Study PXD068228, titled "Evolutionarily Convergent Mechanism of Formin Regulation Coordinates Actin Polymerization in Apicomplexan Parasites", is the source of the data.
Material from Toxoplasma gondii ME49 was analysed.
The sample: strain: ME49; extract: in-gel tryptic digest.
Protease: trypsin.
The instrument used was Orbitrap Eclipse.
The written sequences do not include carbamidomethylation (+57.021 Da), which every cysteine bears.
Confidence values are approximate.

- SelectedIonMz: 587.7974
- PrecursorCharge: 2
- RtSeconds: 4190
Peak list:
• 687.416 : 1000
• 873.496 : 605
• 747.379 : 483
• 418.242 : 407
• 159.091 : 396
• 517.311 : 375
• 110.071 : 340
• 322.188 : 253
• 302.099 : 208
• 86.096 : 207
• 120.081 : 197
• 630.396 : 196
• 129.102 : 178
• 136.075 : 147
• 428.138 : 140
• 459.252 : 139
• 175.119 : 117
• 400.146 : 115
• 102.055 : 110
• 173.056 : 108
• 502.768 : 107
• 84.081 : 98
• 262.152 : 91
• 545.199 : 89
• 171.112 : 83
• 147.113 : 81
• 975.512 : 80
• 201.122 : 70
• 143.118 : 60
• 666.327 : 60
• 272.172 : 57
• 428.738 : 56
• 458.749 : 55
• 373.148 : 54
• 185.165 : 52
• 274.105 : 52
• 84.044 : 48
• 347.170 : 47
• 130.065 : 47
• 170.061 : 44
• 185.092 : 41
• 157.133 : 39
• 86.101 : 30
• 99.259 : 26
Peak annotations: y1 +R 175.119 | y2 +S 262.152 | y4 +GV 418.242 | y5 +V 517.311 | y6 +L 630.396 | y7 +G 687.416 | y8 +W 873.496 | b2 +DG 173.056 | b3 +E 302.099 | b5 +WG 545.199 | y8-NH3 2+ 428.738 | a3 274.105 | int(GL-CO) 143.118 | int(GL) 171.112 | imm. E-H2O 84.044 | imm. L/I 86.096 | imm. E 102.055 | imm. W 159.091
Ranking:
1. DGEWGLVGVSR	almost certain
Mods: none; Elemental formula: C51H79N15O17; Theoretical neutral mass: 1173.5778 Da; Matched intensity: 59%; Backbone bonds with an ion: 8 of 10; Source protein: Cupin domain-containing protein (TGME49_213040, S8F8V9); Species: Toxoplasma gondii; Precursor neutral mass: 1173.580 Da; Order not fixed by the main ion series: D1-G2, G8-V9